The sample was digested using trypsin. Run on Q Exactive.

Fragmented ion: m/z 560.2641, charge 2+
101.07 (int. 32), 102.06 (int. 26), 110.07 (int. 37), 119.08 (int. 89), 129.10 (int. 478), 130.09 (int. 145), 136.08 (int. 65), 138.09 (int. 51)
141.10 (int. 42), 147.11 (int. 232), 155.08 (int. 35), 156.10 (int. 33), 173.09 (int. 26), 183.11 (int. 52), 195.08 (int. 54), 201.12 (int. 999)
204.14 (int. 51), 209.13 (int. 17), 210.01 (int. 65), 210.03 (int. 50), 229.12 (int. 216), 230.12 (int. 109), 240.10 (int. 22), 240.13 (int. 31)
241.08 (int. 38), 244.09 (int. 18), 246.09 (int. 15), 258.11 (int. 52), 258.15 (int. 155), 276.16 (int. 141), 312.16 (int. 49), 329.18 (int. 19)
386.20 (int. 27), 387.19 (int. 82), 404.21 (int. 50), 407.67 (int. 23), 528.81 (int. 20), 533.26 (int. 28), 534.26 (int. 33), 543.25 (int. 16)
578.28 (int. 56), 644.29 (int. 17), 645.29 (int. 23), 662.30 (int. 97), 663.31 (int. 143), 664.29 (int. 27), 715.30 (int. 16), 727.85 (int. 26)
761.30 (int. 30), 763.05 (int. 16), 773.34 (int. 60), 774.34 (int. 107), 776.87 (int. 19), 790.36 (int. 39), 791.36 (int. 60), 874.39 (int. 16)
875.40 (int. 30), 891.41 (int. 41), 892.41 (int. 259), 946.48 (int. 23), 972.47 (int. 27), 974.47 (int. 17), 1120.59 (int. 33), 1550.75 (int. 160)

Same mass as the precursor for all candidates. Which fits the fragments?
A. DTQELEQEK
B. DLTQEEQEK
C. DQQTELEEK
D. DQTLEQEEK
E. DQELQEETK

Candidate B, DLTQEEQEK. Looking at matched b and y ions, we get 4 for A, 8 for B, 3 for C, 5 for D and 2 for E.

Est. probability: 99%
Explained peaks: {"147.11": "y1", "276.16": "y2", "404.21": "y3", "533.26": "y4", "662.30": "y5", "790.36": "y6", "891.41": "y7", "229.12": "b2", "129.10": "y1-H2O", "130.09": "y1-NH3", "258.15": "y2-H2O", "386.20": "y3-H2O", "387.19": "y3-NH3", "644.29": "y5-H2O", "773.34": "y6-NH3", "312.16": "b3-H2O", "201.12": "a2", "230.12": "int TQ", "240.10": "int QE-H2O", "258.11": "int QE", "101.07": "immonium Q", "102.06": "immonium E"}